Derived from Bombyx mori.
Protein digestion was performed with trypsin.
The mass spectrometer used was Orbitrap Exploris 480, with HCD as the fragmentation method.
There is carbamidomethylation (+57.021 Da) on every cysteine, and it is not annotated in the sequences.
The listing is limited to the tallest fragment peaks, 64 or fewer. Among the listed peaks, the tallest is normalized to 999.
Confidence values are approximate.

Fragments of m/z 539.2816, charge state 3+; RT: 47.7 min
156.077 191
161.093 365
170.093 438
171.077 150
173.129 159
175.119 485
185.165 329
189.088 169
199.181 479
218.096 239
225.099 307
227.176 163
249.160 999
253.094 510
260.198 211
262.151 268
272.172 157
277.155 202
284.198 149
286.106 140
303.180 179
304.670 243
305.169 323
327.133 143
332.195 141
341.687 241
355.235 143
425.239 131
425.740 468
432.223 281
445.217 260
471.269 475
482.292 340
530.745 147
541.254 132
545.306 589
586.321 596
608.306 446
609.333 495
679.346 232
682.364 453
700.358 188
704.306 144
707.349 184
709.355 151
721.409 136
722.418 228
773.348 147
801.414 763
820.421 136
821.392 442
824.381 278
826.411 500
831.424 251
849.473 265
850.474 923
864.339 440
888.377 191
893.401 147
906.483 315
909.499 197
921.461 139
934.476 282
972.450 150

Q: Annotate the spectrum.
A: 175.12 y1 +R, 303.18 y3 +GA, 432.22 y4 +E, 545.31 y5 +I, 682.36 y6 +H, 341.69 y6++, 909.50 y8 +NL, 586.32 y10++ +YV, 445.22 b4, 707.35 b6 +YV, 821.39 b7 +N, 934.48 b8 +L, 906.48 a8

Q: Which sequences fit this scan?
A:
1) RSSNYVNLHIEGAR, 99%
Probably co-isolated: LLGALHGAAPR, charge 2, m/z 538.32; its peaks: 227.18 b2, 272.17 y2, 284.20 b3, 355.24 b4, 471.27 y5, 721.41 y7, 849.47 y9